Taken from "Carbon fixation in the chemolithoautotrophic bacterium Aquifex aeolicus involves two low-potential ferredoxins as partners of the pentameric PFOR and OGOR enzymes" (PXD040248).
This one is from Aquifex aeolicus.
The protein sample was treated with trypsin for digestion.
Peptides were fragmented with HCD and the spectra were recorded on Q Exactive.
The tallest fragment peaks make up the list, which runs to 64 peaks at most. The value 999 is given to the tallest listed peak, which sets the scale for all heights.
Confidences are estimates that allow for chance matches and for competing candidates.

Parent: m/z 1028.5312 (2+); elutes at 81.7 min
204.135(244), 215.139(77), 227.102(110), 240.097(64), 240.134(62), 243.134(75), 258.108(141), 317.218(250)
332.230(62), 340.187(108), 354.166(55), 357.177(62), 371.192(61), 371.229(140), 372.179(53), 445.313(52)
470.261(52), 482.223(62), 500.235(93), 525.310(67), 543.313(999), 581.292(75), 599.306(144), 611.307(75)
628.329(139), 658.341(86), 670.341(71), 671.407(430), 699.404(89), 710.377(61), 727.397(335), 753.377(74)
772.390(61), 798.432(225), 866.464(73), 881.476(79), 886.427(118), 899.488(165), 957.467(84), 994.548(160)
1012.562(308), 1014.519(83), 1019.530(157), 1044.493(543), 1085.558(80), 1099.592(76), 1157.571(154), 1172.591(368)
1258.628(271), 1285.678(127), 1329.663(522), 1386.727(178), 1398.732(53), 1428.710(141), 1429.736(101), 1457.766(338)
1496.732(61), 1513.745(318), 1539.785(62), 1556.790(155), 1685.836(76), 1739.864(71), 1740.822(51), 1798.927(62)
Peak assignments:
y(2)	204.135
y(3)	317.218
y(5)	543.313
y(6)	658.341
y(7)	772.390
y(8)	886.427
y(9)	957.467
y(10)	1044.493
y(11)	1157.571
y(12)	1258.628
y(13)	1329.663
y(15)	1556.790
y(16)	1685.836
y(17)	1798.927
b(3)	371.229
b(5)	628.329
b(6)	727.397
b(7)	798.432
b(8)	899.488
b(9)	1012.562
b(10)	1099.592
b(13)	1398.732
b(14)	1513.745
b(16)	1739.864
y(5)-18	525.310
b(2)-18	240.134
b(5)-17	611.307
b(6)-17	710.377
b(8)-18	881.476
b(9)-18	994.548
b(14)-17	1496.732
a(6)	699.404
precursor-18^2	1019.530
TI internal	215.139
PE internal	227.102
EQ-18 internal	240.097
EI internal	243.134
EQ internal	258.108
PEI internal	340.187
EIE-18 internal	354.166
EQV internal	357.177
IEQ internal	371.192
EIE internal	372.179
IEQV internal	470.261
EIEQ internal	500.235
Call: KEIEQVATISANNDPEIGK, 99%
Mods: none | Calculated monoisotopic mass: 2055.0484 Da | Precursor mass error: -0.3 ppm | Cleavages seen: 15 of 18 | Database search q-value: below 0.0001 | Protein: Chaperonin GroEL (groEL, O67943) | Neutral mass: 2055.048 Da | Residues whose order the peaks leave open: K1-E2, P15-E16, G18-K19